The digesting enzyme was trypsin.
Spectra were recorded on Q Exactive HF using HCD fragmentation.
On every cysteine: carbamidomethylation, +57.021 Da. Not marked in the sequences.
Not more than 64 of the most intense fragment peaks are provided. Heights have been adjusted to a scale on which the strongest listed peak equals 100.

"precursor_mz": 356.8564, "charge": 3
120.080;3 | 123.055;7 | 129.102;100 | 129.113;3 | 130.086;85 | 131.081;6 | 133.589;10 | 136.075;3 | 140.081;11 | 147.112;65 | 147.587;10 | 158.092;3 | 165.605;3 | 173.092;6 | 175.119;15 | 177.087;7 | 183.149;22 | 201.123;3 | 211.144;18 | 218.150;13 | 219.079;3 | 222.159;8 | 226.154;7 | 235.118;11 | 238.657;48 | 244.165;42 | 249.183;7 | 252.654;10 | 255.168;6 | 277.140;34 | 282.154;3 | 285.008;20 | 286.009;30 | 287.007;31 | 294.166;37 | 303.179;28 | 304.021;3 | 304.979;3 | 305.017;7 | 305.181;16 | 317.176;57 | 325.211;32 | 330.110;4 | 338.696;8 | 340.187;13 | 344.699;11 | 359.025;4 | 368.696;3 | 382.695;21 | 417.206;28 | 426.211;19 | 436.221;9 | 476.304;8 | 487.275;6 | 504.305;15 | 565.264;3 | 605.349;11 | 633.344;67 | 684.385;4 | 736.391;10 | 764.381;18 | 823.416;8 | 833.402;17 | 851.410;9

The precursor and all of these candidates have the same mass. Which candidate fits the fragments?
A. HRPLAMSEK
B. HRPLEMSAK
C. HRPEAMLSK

Choose B, HRPLEMSAK.

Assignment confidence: 99%
Identified fragments: 129.102 [y1-H2O] | 129.113 [immonium R] | 130.086 [y1-NH3] | 147.112 [y1] | 147.587 [b2++] | 183.149 [int. PL-CO] | 201.123 [y2-NH3] | 211.144 [int. PL] | 218.150 [y2] | 219.079 [int. MS] | 252.654 [b4++] | 277.140 [b2-NH3] | 294.166 [b2] | 305.181 [y3] | 317.176 [b5++] | 340.187 [int. PLE] | 382.695 [b6++] | 417.206 [b7-H2O++] | 426.211 [b7++] | 436.221 [y4] | 476.304 [a4] | 487.275 [b4-NH3] | 504.305 [b4] | 565.264 [y5] | 605.349 [a5] | 633.344 [b5] | 736.391 [a6] | 764.381 [b6] | 823.416 [a7] | 833.402 [b7-H2O] | 851.410 [b7]